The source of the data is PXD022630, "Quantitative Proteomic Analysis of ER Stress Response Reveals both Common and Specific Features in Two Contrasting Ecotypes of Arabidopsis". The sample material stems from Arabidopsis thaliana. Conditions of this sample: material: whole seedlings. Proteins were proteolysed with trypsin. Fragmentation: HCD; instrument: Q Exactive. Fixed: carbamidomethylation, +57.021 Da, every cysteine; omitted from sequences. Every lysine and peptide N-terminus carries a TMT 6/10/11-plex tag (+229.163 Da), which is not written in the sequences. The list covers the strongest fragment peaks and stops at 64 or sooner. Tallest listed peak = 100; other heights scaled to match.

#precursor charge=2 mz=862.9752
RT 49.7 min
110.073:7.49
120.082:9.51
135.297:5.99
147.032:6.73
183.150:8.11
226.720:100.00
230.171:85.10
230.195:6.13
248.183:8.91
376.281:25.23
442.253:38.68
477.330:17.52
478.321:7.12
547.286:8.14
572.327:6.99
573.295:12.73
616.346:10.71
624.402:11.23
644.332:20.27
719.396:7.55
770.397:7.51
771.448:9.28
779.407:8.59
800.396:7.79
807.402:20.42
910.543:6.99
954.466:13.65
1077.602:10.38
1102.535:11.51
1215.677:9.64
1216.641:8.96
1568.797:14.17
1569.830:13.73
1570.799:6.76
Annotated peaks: 376.281: y1 +K, 477.330: y2 +T, 624.402: y3 +F, 771.448: y4 +F, 442.253: b2 +PD, 573.295: b3 +M, 644.332: b4 +A, 807.402: b5 +Y, 954.466: b6 +F, 616.346: a4, 779.407: a5, 120.082: imm(F), 230.171: tag ion
Peptide: PDMAYFFFTK [0.99]
Modified residues: only the fixed ones
Monoisotopic mass: 1723.9049 Da
Precursor error: +17.9 ppm
Matched intensity: 51%
Backbone bonds with an ion: 8 of 9
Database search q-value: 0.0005
Order taken from the database: P1-D2